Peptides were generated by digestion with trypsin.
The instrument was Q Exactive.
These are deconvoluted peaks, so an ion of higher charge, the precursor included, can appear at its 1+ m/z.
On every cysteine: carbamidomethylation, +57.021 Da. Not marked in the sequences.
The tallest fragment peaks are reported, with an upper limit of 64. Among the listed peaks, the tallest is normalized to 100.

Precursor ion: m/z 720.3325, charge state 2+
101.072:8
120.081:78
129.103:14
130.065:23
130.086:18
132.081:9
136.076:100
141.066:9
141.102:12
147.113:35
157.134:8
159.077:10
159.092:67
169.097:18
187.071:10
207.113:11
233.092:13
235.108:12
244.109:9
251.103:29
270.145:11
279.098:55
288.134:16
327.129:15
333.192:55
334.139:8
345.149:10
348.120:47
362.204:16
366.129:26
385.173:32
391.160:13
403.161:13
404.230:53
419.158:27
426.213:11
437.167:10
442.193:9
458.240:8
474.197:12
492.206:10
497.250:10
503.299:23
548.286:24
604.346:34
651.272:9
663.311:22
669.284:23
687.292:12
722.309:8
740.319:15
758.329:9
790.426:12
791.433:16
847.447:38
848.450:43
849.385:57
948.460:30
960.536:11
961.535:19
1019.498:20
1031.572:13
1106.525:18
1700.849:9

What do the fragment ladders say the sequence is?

Precursor neutral mass is 1438.650 Da (m/z 720.3325, charge state 2+).

Series: y; read from: C-terminus; start: water plus a proton (19.018):
y1 147.113: +128.095 = K
y3 362.204: +215.091 = a gap that fits N + T, or Q + S (order open)
y4 548.286: +186.082 = W
y5 663.311: +115.025 = D
y6 849.385: +186.074 = W
y7 948.460: +99.075 = V
y8 1019.498: +71.038 = A
y9 1106.525: +87.027 = S
Beyond the last y ion, up to the whole peptide (MH+): 333.13 = a gap that fits F + W, or M(+15.99) + W (order open)

b ladder, starting at 1.007 for a proton, read from the N-terminus:
b 187.071: +186.064 = a gap that fits W, or A + D, or E + G (order open)
b 334.139: +147.068 = F
b 492.206: +158.067 = a gap that fits A + S, or G + T (order open)

Result: [186.064 Da]FSAVWDW[215.091 Da]K, incomplete where a mass is shown.

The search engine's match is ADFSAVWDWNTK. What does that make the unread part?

186.064: AD, 186.064 by calculation
215.091: NT, 215.091 by calculation
The peptide's calculated mass is 1438.652 Da.

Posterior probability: 99%
Marked peaks:
ion	m/z
imm. F	120.081
y1-18	129.103
y1-17	130.086
y1	147.113
a2	159.077
imm. W	159.092
b2	187.071
b3	334.139
y3	362.204
b4-18	403.161
b5-18	474.197
b5	492.206
y4	548.286
y5	663.311
y6	849.385
y7	948.460
y8	1019.498
y9	1106.525